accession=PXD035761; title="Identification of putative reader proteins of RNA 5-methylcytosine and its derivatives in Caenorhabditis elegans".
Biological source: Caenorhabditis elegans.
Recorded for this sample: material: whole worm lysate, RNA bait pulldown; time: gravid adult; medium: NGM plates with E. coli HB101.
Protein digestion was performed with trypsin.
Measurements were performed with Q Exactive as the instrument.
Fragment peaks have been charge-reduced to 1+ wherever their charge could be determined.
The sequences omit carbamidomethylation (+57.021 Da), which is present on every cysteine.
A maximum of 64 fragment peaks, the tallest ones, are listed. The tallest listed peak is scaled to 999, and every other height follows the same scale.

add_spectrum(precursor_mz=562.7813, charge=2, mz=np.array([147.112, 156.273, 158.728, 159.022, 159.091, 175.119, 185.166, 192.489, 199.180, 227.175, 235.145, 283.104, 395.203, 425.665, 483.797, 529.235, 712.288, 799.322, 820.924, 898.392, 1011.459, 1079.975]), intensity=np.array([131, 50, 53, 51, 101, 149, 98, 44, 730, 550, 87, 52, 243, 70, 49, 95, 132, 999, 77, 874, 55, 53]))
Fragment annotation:
175.119,y1
395.203,y3
712.288,y6
799.322,y7
898.392,y8
227.175,b2
199.180,a2
Proposed peptide: LLVSSDDYGR (confident)
Calculated monoisotopic mass: 1123.5510 Da | Precursor error: -2.6 ppm | Explained intensity: 78% | Cleavages seen: 5 of 9 | Protein match: Spectrin alpha chain (spc-1, Q21408) | Organism: Caenorhabditis elegans | Order taken from the database: S5-D7, Y8-G9